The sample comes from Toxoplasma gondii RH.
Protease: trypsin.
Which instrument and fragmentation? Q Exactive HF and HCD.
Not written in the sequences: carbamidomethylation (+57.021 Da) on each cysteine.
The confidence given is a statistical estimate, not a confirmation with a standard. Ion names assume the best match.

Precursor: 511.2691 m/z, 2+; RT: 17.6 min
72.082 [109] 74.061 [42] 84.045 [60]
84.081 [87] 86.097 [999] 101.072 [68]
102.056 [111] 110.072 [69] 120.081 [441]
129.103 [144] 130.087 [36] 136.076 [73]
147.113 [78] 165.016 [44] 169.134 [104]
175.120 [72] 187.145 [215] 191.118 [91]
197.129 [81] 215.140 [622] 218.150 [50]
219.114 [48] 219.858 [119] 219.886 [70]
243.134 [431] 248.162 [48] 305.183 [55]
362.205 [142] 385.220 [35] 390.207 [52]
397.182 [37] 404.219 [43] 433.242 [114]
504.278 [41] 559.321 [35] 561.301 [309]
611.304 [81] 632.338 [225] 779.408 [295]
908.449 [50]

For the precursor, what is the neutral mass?
The expression (m/z − 1.00728) × 2 evaluates to 1020.524 Da.

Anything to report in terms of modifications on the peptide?
None.

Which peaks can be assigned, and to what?
m/z 84.045: imm(E-H2O)
m/z 84.081: imm(K-NH3)
m/z 86.097: imm(L/I)
m/z 102.056: imm(E)
m/z 120.081: imm(F)
m/z 129.103: y1-H2O
m/z 130.087: y1-NH3
m/z 147.113: y1
m/z 191.118: FA-CO internal
m/z 215.140: a2
m/z 218.150: y2
m/z 219.114: FA internal
m/z 243.134: b2
m/z 305.183: y3
m/z 362.205: y4
m/z 390.207: b3
m/z 433.242: y5
m/z 504.278: y6
m/z 561.301: y7
m/z 632.338: y8
m/z 779.408: y9
m/z 908.449: y10

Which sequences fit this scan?
#1 LEFAGAAGSAK, 0.99

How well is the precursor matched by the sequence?
The calculated m/z equals 511.2693; accordingly, the error equals -0.4 ppm.

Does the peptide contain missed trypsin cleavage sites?
None.